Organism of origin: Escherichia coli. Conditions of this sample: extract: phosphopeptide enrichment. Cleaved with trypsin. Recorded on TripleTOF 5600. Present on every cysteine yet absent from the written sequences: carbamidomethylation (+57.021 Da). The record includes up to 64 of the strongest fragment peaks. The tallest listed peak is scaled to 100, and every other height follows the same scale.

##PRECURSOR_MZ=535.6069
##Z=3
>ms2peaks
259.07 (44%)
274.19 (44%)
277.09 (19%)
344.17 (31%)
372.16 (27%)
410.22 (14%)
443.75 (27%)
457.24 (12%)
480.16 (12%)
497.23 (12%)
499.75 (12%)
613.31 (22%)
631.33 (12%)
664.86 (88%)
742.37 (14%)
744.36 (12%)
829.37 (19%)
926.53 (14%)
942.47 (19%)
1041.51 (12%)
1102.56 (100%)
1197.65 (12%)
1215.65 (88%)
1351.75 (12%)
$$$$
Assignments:
274.19	y2
443.75	y7(2+)
1102.56	y9
1215.65	y10
664.86	y11(2+)
277.09	b2
613.31	y5-H2O
499.75	y8-NH3(2+)
1197.65	y10-H2O
259.07	b2-H2O
372.16	b3-H2O
Best hit: EM[+15.9949]IISEVRNNEVR (fairly high)
Mods: oxidation on M2; Elemental formula: C65H113N21O24S; Monoisotopic mass: 1603.7988 Da; Precursor mass error: +0.0 ppm; Bond coverage: 5 of 12; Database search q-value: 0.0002; Species: Escherichia coli; Observed mass: 1603.799 Da; Residues whose order the peaks leave open: E1-M2, S5-E6, V7-E11, V12-R13